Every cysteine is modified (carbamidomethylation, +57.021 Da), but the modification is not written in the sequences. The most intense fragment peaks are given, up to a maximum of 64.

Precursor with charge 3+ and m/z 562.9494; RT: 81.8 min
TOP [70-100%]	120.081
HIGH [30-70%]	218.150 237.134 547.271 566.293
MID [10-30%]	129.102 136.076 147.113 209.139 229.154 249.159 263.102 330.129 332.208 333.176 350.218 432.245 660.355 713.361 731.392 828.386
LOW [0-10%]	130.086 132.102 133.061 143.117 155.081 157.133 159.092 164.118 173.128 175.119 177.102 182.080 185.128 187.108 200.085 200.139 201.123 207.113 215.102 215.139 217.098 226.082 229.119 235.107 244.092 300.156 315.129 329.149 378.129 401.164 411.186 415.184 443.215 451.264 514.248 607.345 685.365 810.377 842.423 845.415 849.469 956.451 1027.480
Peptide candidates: {"HVLTDFDQAIDVDAK": "secure, 99%"}
Modified residues: none
Calculated mass: 1685.8261 Da
Precursor mass error: +0.2 ppm
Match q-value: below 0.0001
Protein: Apolipoprotein Bb, tandem duplicate 1 isoform X1 (apobb.1, A0A8M2B7H0)
Residues: 2972-2986
Taxon: Danio rerio
Neutral mass: 1685.826 Da
Order not fixed by the main ion series: H1-V2
Fragment annotation: 147.113 (y1); 218.150 (y2); 333.176 (y3); 432.245 (y4); 547.271 (y5); 660.355 (y6); 731.392 (y7); 237.134 (b2); 350.218 (b3); 451.264 (b4); 566.293 (b5); 713.361 (b6); 828.386 (b7); 956.451 (b8); 1027.480 (b9); 514.248 (b9^2); 129.102 (y1-18); 130.086 (y1-17); 200.139 (y2-18); 201.123 (y2-17); 842.423 (y8-17); 332.208 (b3-18); 810.377 (b7-18); 209.139 (a2); 685.365 (a6); 157.133 (internal AI-28); 185.128 (internal AI); 187.108 (internal DV-28); 215.102 (internal DV); 215.139 (internal LT); 229.119 (internal ID); 235.107 (internal DF-28); 244.092 (internal DQ); 263.102 (internal DF); 300.156 (internal AID); 315.129 (internal DQA); 330.129 (internal DVD); 378.129 (internal DFD); 401.164 (internal DVDA); 443.215 (internal IDVD); 120.081 (Imm-F)

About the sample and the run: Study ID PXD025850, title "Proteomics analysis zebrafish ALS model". Species: Danio rerio. Sample conditions: material: whole larvae; time: 6 days post fertilization. The protein sample was treated with trypsin for digestion. The experiment used Q Exactive as its mass spectrometer.